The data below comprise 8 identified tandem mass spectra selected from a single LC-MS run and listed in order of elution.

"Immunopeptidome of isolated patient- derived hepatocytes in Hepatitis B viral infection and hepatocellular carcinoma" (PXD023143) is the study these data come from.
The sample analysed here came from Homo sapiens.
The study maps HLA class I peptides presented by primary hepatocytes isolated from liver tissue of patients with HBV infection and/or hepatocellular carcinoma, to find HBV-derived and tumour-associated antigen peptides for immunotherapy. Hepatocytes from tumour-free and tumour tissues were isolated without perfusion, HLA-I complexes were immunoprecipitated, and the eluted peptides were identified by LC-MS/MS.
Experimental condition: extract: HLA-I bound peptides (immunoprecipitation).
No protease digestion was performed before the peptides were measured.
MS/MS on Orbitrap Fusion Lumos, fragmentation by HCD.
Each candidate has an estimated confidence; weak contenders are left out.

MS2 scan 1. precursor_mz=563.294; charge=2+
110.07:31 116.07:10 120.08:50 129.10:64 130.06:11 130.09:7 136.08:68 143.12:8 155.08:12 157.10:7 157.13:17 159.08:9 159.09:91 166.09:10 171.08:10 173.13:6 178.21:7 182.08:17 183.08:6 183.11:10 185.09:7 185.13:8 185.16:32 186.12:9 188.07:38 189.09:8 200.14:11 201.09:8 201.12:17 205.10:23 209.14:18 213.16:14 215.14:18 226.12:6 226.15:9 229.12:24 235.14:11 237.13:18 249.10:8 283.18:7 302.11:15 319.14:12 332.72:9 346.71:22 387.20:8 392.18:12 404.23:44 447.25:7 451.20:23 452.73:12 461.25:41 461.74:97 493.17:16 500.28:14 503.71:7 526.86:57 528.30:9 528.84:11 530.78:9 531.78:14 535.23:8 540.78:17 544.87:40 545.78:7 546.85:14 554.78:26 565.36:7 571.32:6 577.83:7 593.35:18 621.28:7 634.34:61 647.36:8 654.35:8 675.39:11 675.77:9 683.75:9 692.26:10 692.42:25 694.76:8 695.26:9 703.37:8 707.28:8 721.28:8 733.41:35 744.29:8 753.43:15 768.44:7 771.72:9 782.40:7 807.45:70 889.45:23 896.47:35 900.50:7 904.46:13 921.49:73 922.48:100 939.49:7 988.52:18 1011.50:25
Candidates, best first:
* HVRSIVDNW | 0.99
Mods: none
Intensity explained: 31%
Source protein: NAD-dependent malic enzyme, mitochondrial (ME2, P23368)
Identified fragments:
159.09: Imm-W
921.49: b8
807.45: b7
404.23: b7++
461.25: b8++
110.07: Imm-H
554.78: precursor-NH3++
692.42: b6
205.10: y1
889.45: y7
346.71: b6++
593.35: b5
237.13: b2
988.52: y8
209.14: a2
302.11: y2-NH3
904.46: b8-NH3
319.14: y2
452.73: b8-NH3++
675.39: b6-NH3
565.36: a5

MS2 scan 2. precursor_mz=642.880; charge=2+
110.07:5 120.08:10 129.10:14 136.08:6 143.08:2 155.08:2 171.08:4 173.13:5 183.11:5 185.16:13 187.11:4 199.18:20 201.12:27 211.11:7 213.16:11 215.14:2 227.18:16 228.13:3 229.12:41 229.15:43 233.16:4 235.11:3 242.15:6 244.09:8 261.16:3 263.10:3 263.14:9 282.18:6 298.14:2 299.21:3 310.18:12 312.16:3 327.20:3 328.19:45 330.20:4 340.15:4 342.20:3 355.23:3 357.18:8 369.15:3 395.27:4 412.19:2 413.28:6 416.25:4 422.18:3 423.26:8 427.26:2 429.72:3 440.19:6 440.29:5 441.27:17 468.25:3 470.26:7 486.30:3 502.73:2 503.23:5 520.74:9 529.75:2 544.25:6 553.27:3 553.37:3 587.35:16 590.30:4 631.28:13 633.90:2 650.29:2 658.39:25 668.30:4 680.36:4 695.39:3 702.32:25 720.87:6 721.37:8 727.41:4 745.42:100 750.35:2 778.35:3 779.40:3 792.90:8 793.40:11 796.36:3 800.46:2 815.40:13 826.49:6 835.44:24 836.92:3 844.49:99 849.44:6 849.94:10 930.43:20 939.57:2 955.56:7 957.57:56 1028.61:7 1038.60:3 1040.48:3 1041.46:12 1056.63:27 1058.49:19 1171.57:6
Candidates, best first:
* EVVIVSATRTPI | 0.99
Mods: none
Intensity explained: 55%
Source protein: Acetyl-CoA acetyltransferase, mitochondrial (ACAT1, P24752)
Identified fragments:
745.42: y7
844.49: y8
957.57: y9
328.19: b3
229.15: y2
229.12: b2
1056.63: y10
201.12: a2
658.39: y6
441.27: b4
587.35: y5
185.16: internal VI-CO
310.18: b3-H2O
213.16: internal VI
423.26: b4-H2O
955.56: b9
211.11: b2-H2O
413.28: a4
826.49: y8-H2O
187.11: internal VS
330.20: y3
727.41: y7-H2O
486.30: y4
1038.60: b10-H2O
939.57: y9-H2O
Likely co-fragmented peptide: ILQDIASGSHPF/2 at m/z 642.83, with b2 227.18, y2 263.14, b3 355.23, b4 470.26, y5 544.25, y6 631.28, y7 702.32, y8 815.40, y9 930.43, y10 1058.49, y11 1171.57

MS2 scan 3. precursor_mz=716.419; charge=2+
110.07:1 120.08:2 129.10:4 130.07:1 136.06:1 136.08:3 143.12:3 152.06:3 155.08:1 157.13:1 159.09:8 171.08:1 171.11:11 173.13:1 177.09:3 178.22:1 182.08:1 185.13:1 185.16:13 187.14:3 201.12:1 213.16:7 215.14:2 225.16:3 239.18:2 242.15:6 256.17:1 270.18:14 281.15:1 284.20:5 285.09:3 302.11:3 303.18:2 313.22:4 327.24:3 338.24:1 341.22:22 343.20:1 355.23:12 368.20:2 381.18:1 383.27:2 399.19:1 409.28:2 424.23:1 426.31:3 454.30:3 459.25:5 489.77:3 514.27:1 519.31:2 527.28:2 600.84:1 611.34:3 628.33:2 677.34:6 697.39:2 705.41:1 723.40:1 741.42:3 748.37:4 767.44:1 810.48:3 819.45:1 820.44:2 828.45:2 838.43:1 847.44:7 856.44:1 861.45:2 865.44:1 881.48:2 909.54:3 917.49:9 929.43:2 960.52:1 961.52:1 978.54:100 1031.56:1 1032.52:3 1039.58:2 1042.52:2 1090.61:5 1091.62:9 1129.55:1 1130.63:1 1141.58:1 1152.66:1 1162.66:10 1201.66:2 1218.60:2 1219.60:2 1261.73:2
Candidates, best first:
* VAVAIPNRPPDAVL | 0.99
Mods: none
Intensity explained: 60%
Source protein: Peroxisomal multifunctional enzyme type 2 (HSD17B4, P51659)
Identified fragments:
978.54: y9
341.22: b4
270.18: b3
355.23: internal AVAI
171.11: b2
1162.66: y11
1091.62: y10
213.16: y2-H2O
242.15: internal AVA
677.34: internal PNRPPD
284.20: y3-H2O
313.22: a4
611.34: y6
143.12: a2
454.30: b5
489.77: y9++
426.31: a5
368.20: internal PNR
1261.73: y12
1201.66: b12
881.48: y8
960.52: y9-H2O
961.52: y9-NH3
157.13: internal AI-CO
185.13: internal AI
381.18: internal PPDA
767.44: y7
1130.63: b11

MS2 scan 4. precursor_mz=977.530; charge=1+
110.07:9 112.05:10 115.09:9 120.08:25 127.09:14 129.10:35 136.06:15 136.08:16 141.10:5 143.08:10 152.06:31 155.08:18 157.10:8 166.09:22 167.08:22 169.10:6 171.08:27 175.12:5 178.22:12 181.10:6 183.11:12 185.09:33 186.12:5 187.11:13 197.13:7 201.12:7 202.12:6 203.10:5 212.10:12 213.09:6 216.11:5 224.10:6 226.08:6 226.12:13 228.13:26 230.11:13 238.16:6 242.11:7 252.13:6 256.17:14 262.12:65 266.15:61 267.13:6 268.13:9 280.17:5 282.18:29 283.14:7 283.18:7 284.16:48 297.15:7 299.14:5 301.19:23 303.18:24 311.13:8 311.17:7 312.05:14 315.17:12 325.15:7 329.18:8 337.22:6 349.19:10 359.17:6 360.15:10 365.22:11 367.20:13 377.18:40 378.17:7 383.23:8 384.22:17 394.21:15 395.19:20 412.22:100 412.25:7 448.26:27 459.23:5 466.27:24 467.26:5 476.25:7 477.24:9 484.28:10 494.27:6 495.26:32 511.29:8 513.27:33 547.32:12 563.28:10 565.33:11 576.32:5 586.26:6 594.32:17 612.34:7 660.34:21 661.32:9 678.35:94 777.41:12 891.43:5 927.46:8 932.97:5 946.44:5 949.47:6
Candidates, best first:
* VTVPSVQTF | 0.99
Mods: none
Intensity explained: 21%
Source protein: Synaptic vesicle membrane protein VAT-1 homolog (VAT1, Q99536)
Identified fragments:
678.35: y6
377.18: y3-H2O
120.08: Imm-F
466.27: b5-H2O
166.09: y1
660.34: y6-H2O
395.19: y3
777.41: y7
565.33: b6-H2O
563.28: y5-H2O
484.28: b5
661.32: y6-NH3
201.12: b2
476.25: y4-H2O
494.27: y4
267.13: y2

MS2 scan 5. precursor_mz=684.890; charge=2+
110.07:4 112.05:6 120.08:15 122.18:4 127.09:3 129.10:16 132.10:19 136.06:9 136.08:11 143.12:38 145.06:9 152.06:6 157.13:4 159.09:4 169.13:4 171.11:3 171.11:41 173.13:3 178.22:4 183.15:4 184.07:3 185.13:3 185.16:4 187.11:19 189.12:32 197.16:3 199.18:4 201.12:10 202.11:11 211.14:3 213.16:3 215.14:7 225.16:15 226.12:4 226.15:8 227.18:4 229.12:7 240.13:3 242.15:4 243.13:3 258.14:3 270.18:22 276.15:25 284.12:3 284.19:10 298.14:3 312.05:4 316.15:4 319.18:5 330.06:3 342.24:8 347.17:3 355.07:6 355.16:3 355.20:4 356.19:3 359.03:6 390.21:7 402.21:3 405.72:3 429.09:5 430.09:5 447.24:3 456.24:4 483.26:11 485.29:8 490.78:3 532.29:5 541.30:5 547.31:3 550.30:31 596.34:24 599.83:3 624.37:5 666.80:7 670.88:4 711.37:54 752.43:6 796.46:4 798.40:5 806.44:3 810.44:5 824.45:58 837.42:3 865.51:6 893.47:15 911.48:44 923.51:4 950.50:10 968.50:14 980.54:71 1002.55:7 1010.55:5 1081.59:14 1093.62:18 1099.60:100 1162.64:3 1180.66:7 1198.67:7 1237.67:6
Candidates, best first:
* GLVPKEGALDLSGL | 0.99
Mods: none
Intensity explained: 53%
Source protein: Phosphoenolpyruvate carboxykinase [GTP], mitochondrial (PCK2, Q16822)
Identified fragments:
1099.60: y11
980.54: b10
171.11: b2
143.12: a2
189.12: y2
550.30: y11++
276.15: y3
596.34: internal PKEGAL
270.18: b3
132.10: y1
1093.62: b11
1081.59: y11-H2O
483.26: internal PKEGA
201.12: internal LS
145.06: internal SG
226.15: internal PK
1198.67: y12
229.12: internal LD
1002.55: y10
1180.66: b12
1237.67: b13
752.43: b8
865.51: b9
541.30: y11-H2O++
624.37: b6
242.15: internal GAL
316.15: internal DLS
157.13: internal AL-CO
355.20: internal PKE
185.16: internal LV-CO
213.16: internal LV
1162.64: b12-H2O
490.78: b10++
599.83: y12++
258.14: y3-H2O
547.31: b11++
185.13: internal AL
173.13: internal LS-CO
298.14: internal DLS-H2O

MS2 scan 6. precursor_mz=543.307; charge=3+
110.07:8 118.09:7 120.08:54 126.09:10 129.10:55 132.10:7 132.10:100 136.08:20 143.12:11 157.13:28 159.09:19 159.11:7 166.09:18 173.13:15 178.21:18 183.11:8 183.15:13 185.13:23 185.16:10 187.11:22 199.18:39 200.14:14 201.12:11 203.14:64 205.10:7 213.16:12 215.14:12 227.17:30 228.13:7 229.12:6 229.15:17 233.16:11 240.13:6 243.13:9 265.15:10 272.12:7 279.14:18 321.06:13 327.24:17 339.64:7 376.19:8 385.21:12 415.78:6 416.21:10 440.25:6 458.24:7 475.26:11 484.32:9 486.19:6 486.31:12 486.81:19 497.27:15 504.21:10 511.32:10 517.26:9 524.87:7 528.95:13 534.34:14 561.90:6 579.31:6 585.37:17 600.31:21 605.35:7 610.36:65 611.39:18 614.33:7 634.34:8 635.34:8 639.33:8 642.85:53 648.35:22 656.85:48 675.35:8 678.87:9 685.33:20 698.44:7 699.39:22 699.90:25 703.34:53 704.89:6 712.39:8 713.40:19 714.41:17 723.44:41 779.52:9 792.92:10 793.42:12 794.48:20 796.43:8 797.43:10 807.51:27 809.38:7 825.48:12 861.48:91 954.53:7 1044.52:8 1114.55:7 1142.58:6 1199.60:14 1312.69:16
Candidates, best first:
* AKTDTWPKDVGILAL | 0.99
Mods: none
Intensity explained: 32%
Source protein: Hydroxymethylglutaryl-CoA synthase, mitochondrial (HMGCS2, P54868)
Identified fragments:
132.10: y1
610.36: internal PKDVGI
203.14: y2
703.34: b6
656.85: b12++
185.13: y2-H2O
600.31: b11++
685.33: b6-H2O
159.09: Imm-W
713.40: b13++
1312.69: b12
497.27: internal PKDVG
200.14: b2
1199.60: b11
385.21: internal DVGI
504.21: internal TDTW
416.21: b4
517.26: b5
675.35: a6
183.11: b2-NH3
272.12: internal DVG
1142.58: b10
440.25: internal PKDV

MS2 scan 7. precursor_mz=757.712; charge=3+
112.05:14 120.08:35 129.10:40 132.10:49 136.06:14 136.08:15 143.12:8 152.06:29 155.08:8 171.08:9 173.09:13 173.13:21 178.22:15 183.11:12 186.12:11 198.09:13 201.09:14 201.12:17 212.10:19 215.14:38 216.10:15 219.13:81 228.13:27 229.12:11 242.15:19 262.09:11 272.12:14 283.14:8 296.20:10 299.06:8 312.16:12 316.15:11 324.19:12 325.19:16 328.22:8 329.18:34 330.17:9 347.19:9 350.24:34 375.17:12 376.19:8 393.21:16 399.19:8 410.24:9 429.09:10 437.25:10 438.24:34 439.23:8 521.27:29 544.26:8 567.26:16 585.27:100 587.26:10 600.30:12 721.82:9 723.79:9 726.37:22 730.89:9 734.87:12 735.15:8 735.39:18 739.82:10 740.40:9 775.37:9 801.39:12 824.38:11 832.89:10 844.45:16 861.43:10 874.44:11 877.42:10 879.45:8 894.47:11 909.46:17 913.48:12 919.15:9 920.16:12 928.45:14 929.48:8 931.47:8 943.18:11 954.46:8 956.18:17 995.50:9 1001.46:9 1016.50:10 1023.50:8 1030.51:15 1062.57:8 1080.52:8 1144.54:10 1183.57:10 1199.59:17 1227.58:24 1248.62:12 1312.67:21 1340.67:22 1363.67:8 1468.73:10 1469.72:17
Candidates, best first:
* [-17.0265]-QVLNM[+15.9949]PNLNADQRNGFIQSL | 0.99
Mods: cyclisation to pyroglutamate on the N-terminus and oxidation on M5
Intensity explained: 36%
Source protein: Immunoglobulin G-binding protein A (spa, P38507)
Identified fragments:
585.27: b5
219.13: y2
132.10: y1
120.08: Imm-F
438.24: b4
329.18: y3-H2O
521.27: b5-CH4SO
909.46: b8
201.12: y2-H2O
567.26: b5-H2O
325.19: internal PNL
1248.62: y11
375.17: internal LNM[+15.9949]
183.11: a2
324.19: b3
824.38: b15-NH3++
296.20: a3
832.89: b15++
347.19: y3
995.50: a9
410.24: a4
330.17: y3-NH3
954.46: b17-NH3++
439.23: internal PNLN
1062.57: y9
1023.50: b9

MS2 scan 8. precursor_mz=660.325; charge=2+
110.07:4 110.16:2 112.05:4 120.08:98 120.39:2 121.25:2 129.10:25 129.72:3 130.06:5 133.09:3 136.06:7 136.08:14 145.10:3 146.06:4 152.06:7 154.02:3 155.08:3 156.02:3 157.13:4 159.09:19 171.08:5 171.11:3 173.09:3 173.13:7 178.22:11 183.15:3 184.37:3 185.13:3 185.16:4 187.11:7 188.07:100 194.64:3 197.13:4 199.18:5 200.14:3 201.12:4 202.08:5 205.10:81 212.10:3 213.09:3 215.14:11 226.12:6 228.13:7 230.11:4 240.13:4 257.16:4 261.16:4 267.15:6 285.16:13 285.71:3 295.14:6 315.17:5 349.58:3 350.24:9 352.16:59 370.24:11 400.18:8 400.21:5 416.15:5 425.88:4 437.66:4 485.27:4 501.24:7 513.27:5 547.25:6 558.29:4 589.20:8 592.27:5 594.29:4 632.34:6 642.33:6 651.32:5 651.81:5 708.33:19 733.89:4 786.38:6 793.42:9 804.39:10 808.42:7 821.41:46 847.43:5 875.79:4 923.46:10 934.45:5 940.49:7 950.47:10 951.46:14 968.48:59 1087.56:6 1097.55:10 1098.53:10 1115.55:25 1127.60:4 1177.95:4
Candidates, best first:
* KTYNSNLFFW | 0.99
Mods: none
Intensity explained: 55%
Source protein: Probable serine carboxypeptidase CPVL (CPVL, Q9H3G5)
Identified fragments:
120.08: Imm-F
205.10: y1
352.16: y2
968.48: b8
821.41: b7
1115.55: b9
159.09: Imm-W
708.33: b6
136.08: Imm-Y
951.46: b8-NH3
804.39: b7-NH3
950.47: b8-H2O
1098.53: b9-NH3
1097.55: b9-H2O
793.42: a7
940.49: a8
228.13: internal NL
267.15: internal FF-CO
1087.56: a9
295.14: internal FF
202.08: internal NS
651.32: precursor-H2O++
315.17: internal SNL
651.81: precursor-NH3++
594.29: b5
261.16: internal LF
200.14: internal NL-CO